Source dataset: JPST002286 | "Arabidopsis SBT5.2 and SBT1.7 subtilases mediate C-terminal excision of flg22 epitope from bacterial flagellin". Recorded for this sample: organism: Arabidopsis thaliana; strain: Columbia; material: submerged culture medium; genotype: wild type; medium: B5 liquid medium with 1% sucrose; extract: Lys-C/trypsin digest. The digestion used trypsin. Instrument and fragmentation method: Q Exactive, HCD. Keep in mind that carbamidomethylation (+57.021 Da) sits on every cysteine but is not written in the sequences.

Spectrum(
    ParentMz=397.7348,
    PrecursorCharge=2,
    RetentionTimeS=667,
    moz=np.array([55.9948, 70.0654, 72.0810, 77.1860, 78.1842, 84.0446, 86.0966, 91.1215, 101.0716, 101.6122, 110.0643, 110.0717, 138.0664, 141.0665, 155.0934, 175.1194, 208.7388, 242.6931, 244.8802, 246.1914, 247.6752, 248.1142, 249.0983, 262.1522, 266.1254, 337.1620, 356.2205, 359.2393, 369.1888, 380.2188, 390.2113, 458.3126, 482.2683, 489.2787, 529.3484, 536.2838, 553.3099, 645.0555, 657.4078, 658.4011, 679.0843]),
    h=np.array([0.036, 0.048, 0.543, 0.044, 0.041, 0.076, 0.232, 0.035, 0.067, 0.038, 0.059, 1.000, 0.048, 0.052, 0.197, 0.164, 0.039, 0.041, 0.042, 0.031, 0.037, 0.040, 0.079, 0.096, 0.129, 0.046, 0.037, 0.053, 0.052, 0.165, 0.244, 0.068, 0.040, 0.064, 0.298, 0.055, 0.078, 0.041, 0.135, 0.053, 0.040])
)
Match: HQAVALR
Chance of being right: 75%
Close rivals: HQAVAIR, probability 25%
The I/L forms fit the peaks equally well.
Precursor neutral mass: 793.455 Da
Fragment assignments, taking the likeliest candidate:
y1+: 175.1194
y3+: 359.2393
y4+: 458.3126
y5+: 529.3484
y6+: 657.4078
b2+: 266.1254
b3+: 337.1620
b2-H2O+: 248.1142
b2-NH3+: 249.0983
immonium V: 72.0810
immonium Q-NH3: 84.0446
immonium L/I: 86.0966
immonium Q: 101.0716
immonium H: 110.0717